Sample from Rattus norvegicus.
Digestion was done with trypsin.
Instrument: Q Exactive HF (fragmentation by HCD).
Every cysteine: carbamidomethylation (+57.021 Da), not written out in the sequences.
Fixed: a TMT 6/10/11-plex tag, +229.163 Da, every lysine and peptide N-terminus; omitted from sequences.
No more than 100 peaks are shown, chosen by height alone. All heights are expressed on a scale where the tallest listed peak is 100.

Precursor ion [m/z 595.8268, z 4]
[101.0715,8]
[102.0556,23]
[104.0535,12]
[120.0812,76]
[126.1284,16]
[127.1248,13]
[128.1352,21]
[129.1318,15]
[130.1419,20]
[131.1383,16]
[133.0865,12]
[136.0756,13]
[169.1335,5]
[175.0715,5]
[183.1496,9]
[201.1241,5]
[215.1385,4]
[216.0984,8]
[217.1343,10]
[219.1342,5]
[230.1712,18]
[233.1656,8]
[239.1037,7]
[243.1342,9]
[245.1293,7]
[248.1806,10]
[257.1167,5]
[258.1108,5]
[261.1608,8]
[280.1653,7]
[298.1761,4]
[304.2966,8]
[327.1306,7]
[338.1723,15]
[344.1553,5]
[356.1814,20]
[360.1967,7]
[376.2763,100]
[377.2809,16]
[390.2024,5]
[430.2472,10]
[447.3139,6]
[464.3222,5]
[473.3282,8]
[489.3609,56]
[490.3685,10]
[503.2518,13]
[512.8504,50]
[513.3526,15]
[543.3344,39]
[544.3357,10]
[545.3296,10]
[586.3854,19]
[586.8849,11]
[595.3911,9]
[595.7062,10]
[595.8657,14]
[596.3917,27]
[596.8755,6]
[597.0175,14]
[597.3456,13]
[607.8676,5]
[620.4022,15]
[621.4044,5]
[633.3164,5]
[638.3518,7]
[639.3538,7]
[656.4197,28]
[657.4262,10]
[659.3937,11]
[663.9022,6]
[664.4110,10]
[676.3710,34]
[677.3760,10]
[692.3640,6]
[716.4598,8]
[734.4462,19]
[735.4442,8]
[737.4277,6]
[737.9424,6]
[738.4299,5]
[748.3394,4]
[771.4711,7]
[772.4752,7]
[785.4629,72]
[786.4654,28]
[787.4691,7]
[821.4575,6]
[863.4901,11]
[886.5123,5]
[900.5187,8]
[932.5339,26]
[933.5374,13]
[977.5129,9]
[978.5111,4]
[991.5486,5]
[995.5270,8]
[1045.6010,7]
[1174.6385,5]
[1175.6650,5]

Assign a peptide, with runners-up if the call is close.
AELLEFLESQQENMIK, 99%

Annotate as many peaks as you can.
y1 at 376.2763, imm F at 120.0812, b5 at 785.4629, y2 at 489.3609, b3 at 543.3344, b4 at 656.4197, b5 isotope at 786.4654, b6 at 932.5339, imm E at 102.0556, tag reporter at 128.1352, tag reporter at 130.1419, y4 at 734.4462, cleaved tag at 230.1712, tag reporter at 126.1284, tag reporter at 131.1383, y1 isotope at 377.2809, y3 at 620.4022, tag reporter at 129.1318, b6 isotope at 933.5374, tag reporter at 127.1248, imm M at 104.0535, y5 at 863.4901, b3 isotope at 544.3357, b4 isotope at 657.4262, b2 at 430.2472, y2 isotope at 490.3685, internal EL at 243.1342, imm Q at 101.0715, y4 isotope at 735.4442, internal SQ at 216.0984, internal FL at 261.1608, internal FL-CO at 233.1656, b5 2nd isotope at 787.4691, internal QE at 258.1108, internal SQQ at 344.1553, y6 at 991.5486, y3 isotope at 621.4044, internal LEF at 390.2024, internal EL-CO at 215.1385

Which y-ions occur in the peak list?
y1, y2, y3, y4, y5 and y6.

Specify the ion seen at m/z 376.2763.
m/z 376.2763 = y1; the last residue (K), charge 1+.

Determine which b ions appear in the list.
b2, b3, b4, b5 and b6.